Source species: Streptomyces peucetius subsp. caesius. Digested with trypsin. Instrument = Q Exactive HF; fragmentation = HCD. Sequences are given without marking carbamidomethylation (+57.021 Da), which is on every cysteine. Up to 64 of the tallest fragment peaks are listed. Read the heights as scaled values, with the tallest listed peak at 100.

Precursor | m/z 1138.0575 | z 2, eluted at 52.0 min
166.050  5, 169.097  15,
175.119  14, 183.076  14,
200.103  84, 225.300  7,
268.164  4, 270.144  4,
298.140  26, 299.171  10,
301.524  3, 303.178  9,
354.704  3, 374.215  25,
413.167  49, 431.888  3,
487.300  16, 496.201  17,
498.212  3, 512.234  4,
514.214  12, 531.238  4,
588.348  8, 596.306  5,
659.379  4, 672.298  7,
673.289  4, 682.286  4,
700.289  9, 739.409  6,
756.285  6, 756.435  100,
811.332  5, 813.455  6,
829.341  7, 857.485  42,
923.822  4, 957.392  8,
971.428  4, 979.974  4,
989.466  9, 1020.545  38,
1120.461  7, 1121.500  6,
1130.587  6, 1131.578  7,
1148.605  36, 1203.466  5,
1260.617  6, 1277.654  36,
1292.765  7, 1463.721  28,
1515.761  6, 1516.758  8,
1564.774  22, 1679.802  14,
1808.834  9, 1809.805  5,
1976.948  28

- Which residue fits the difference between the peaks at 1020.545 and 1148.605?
  Observed difference: 128.060. Matching residue: glutamine (Q). Residue mass: 128.059.

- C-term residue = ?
  Arginine [R].

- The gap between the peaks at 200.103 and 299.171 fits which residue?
  The observed gap, 99.068, agrees with the residue mass of valine (V), 99.068.

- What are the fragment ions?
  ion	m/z
y1	175.12
y2	303.18
y3	374.22
y4	487.30
y5	588.35
y6	659.38
y7	756.44
y8	857.49
y9	1020.55
y10	1148.61
y11	1277.65
y12	1463.72
y13	1564.77
y14	1679.80
y15	1808.83
y17	1976.95
b2	200.10
b3	299.17
b6	596.31
y7-NH3	739.41
y10-H2O	1130.59
y10-NH3	1131.58
y11-NH3	1260.62
y17-H2O++	979.97
b2-NH3	183.08
internal PA	169.10
internal VPA	268.16
internal TPA	270.14
internal PAE	298.14
internal PAED	413.17
internal PAEDT	514.21
internal PAEDTW	700.29

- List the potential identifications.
  AQVPAEDTWEQYTPATLAQR
Confidence in the match: confident

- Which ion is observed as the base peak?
  For m/z 756.435, the assignment is y7: the last 7 residues (PATLAQR), charge 1+.

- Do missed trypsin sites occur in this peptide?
  Count: 0.